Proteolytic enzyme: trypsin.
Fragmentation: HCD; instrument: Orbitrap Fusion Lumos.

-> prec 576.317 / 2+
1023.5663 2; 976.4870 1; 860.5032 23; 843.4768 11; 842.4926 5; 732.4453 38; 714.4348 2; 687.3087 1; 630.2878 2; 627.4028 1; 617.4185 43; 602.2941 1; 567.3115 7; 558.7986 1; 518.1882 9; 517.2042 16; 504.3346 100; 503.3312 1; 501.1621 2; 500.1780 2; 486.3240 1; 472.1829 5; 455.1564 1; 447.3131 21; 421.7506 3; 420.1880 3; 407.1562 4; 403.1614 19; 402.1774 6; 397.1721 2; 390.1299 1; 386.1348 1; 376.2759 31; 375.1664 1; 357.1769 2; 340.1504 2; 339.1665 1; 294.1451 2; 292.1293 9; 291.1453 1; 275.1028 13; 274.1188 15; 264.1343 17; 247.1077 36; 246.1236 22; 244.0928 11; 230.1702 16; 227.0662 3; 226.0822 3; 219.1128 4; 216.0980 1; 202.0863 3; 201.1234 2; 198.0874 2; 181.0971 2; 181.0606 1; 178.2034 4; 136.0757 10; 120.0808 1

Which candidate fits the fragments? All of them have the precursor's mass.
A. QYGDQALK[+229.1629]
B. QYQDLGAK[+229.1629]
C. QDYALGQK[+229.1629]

Which one? B, QYQDLGAK[+229.1629]. Matched b and y ions stand at 4 for A, 9 for B and 5 for C.

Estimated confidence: 99%
Fragment assignments:
376.2759 → y1
447.3131 → y2
504.3346 → y3
617.4185 → y4
732.4453 → y5
860.5032 → y6
1023.5663 → y7
292.1293 → b2
420.1880 → b3
486.3240 → y3-H2O
714.4348 → y5-H2O
842.4926 → y6-H2O
843.4768 → y6-NH3
421.7506 → y6-H2O^2+
274.1188 → b2-H2O
275.1028 → b2-NH3
402.1774 → b3-H2O
403.1614 → b3-NH3
517.2042 → b4-H2O
518.1882 → b4-NH3
630.2878 → b5-H2O
687.3087 → b6-H2O
264.1343 → a2
567.3115 → p-H2O^2+
216.0980 → internal QD-CO
244.0928 → internal QD
357.1769 → internal QDL
407.1562 → internal YQD
136.0757 → immonium Y
230.1702 → whole tag